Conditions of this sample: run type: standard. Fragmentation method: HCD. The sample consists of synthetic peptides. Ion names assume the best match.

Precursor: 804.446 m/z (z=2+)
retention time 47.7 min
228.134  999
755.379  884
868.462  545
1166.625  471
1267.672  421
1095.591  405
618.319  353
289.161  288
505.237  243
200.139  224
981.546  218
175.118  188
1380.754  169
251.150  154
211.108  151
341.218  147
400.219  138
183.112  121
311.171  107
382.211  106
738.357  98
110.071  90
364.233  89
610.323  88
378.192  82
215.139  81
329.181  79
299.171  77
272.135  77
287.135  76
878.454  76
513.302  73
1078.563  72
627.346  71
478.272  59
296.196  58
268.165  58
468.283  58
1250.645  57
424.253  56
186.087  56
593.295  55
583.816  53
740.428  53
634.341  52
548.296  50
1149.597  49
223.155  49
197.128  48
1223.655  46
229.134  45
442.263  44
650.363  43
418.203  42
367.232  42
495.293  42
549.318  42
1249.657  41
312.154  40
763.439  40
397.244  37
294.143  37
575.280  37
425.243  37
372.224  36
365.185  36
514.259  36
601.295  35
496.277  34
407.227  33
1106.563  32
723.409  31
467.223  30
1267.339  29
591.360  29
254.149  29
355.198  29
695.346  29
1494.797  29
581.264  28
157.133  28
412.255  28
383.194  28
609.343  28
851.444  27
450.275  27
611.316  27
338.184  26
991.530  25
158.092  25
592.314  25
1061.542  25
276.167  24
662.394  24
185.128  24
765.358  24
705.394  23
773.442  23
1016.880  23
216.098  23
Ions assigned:
| m/z | ion |
|---|---|
| 175.12 | y1 |
| 289.16 | y2 |
| 418.20 | y3 |
| 505.24 | y4 |
| 618.32 | y5 |
| 755.38 | y6 |
| 868.46 | y7 |
| 981.55 | y8 |
| 1095.59 | y9 |
| 548.30 | y9 2+ |
| 1166.63 | y10 |
| 583.82 | y10 2+ |
| 1267.67 | y11 |
| 634.34 | y11 2+ |
| 1380.75 | y12 |
| 1494.80 | y13 |
| 228.13 | b2 |
| 341.22 | b3 |
| 442.26 | b4 |
| 513.30 | b5 |
| 627.35 | b6 |
| 740.43 | b7 |
| 158.09 | y1-NH3 |
| 272.14 | y2-NH3 |
| 601.30 | y5-NH3 |
| 738.36 | y6-NH3 |
| 1078.56 | y9-NH3 |
| 1149.60 | y10-NH3 |
| 1249.66 | y11-H2O |
| 1250.65 | y11-NH3 |
| 211.11 | b2-NH3 |
| 424.25 | b4-H2O |
| 425.24 | b4-NH3 |
| 495.29 | b5-H2O |
| 496.28 | b5-NH3 |
| 610.32 | b6-NH3 |
| 723.41 | b7-NH3 |
| 200.14 | a2 |
| 186.09 | int AN |
| 197.13 | int LT-H2O |
| 215.14 | int LT |
| 223.16 | int IH-CO |
| 251.15 | int IH |
| 287.14 | int TAN |
| 299.17 | int ANL |
| 311.17 | int NLT-H2O |
| 329.18 | int NLT |
| 338.18 | int HLS |
| 364.23 | int LIH |
| 400.22 | int NLTA |
| 412.26 | int ANLI |
| 467.22 | int HLSE |
| 110.07 | immonium H |
Proposed sequence: INLTANLIHLSENR, high
Molecular formula: C69H118N22O22
Matched intensity: 81%
Backbone bonds with an ion: 13 of 13
Observed mass: 1606.877 Da
Stretches of unproven order: none